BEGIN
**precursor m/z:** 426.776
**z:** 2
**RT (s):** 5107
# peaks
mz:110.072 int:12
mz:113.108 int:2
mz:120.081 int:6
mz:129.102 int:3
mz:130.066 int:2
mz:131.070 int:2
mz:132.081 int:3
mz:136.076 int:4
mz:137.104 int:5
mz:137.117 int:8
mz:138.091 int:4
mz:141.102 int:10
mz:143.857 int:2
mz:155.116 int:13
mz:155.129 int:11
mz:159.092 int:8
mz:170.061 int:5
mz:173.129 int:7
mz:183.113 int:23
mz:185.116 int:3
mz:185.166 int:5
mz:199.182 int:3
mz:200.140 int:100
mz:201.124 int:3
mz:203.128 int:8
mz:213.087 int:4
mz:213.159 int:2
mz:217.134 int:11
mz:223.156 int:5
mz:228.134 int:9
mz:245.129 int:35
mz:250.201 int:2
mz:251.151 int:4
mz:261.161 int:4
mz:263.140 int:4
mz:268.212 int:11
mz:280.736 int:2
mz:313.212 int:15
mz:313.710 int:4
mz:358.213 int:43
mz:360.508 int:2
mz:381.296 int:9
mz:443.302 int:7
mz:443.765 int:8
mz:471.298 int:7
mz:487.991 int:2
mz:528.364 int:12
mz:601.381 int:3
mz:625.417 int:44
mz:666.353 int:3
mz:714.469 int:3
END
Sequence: NLPFLIK(+8.01) [35%] / NLPFILK(+8.01) [30%] / NLPFLLK(+8.01) [30%]
Precursor neutral mass: 851.537 Da
Annotated peaks (first sequence):
immonium F	120.081
y1-18	137.117
y1	155.129
a2	200.140
int(PF-28)	217.134
b2	228.134
int(PF)	245.129
y2-18	250.201
int(FL)	261.161
y2	268.212
y5^2	313.212
int(LPF)	358.213
y3	381.296
int(LPFL)	471.298
y4	528.364
y5	625.417

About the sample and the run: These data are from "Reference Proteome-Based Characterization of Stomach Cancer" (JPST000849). The biological source of the sample is Homo sapiens. Experimental condition: strain: SNU-1; material: cells; health: stomach cancer; fraction: fraction 7. Enzyme used for proteolysis: trypsin. Spectra were acquired by HCD fragmentation; the instrument was Q Exactive.